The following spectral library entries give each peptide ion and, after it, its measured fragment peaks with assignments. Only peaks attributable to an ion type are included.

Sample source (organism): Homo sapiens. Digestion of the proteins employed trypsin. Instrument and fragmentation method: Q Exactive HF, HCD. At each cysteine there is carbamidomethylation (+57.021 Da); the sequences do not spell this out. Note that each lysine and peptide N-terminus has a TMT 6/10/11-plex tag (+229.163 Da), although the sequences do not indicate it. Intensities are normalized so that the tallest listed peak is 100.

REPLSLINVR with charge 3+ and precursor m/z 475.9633
```text
112.087 ... 19 immonium R-17
158.092 ... 33 y1-17
173.129 ... 23 internal LS-28
175.119 ... 84 y1
186.124 ... 19 internal NV-28
193.639 ... 38 b1(2+)
201.124 ... 14 internal LS
214.119 ... 12 internal NV
228.134 ... 11 internal IN
230.170 ... 69 cleaved tag
257.161 ... 15 y2-17
258.161 ... 11 b2(2+)
274.187 ... 10 y2
306.688 ... 15 b3(2+)
371.204 ... 18 y3-17
388.231 ... 22 y3
397.740 ... 15 b5-18(2+)
406.745 ... 34 b5(2+)
463.287 ... 27 b6(2+)
470.292 ... 23 precursor-17(3+)
498.287 ... 100 b2-17
501.314 ... 41 y4
519.829 ... 14 b7(2+)
576.851 ... 23 b8(2+)
595.341 ... 17 b3-17
614.398 ... 25 y5
701.431 ... 68 y6
708.423 ... 11 b4-17
794.472 ... 9 b5-18
812.482 ... 13 b5
814.515 ... 11 y7
897.571 ... 18 a6
911.567 ... 31 y8
925.567 ... 15 b6
```
Conf.: near certain

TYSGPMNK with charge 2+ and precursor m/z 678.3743
```text
136.076 ... 3 immonium Y
155.082 ... 2 internal GP
201.106 ... 1 internal PM-28
229.101 ... 2 internal PM
230.170 ... 100 cleaved tag
242.113 ... 1 internal SGP
303.223 ... 18 a1
331.218 ... 31 b1
343.143 ... 2 internal PMN
376.276 ... 17 y1
400.164 ... 2 internal GPMN
466.286 ... 12 a2
473.292 ... 3 y2-17
476.271 ... 4 b2-18
490.318 ... 17 y2
494.281 ... 16 b2
553.318 ... 8 a3
563.300 ... 3 b3-18
581.313 ... 20 b3
610.340 ... 3 a4
620.323 ... 4 b4-18
621.358 ... 5 y3
638.334 ... 16 b4
669.369 ... 1 precursor-18(2+)
669.864 ... 2 precursor-17(2+)
718.412 ... 20 y4
735.388 ... 3 b5
758.405 ... 1 y5-17
775.433 ... 20 y5
838.432 ... 5 a6
844.454 ... 2 y6-18
862.465 ... 18 y6
866.427 ... 5 b6
952.477 ... 1 a7
980.469 ... 7 b7
1025.528 ... 12 y7
```
Conf.: near certain

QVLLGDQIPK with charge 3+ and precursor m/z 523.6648
```text
145.061 ... 4 internal GD-28
171.113 ... 2 internal LG
173.056 ... 10 internal GD
230.170 ... 31 cleaved tag
237.168 ... 13 y2(2+)
244.093 ... 3 internal DQ
286.140 ... 4 internal LGD
301.114 ... 2 internal GDQ
330.234 ... 6 a1
358.229 ... 30 b1
376.276 ... 37 y1
429.302 ... 8 a2
455.319 ... 1 y2-18
457.297 ... 50 b2
473.328 ... 100 y2
542.386 ... 4 a3
570.381 ... 59 b3
586.413 ... 2 y3
655.470 ... 3 a4
683.465 ... 22 b4
740.487 ... 8 b5
855.514 ... 25 b6
955.578 ... 3 a7
983.572 ... 9 b7
```
Conf.: near certain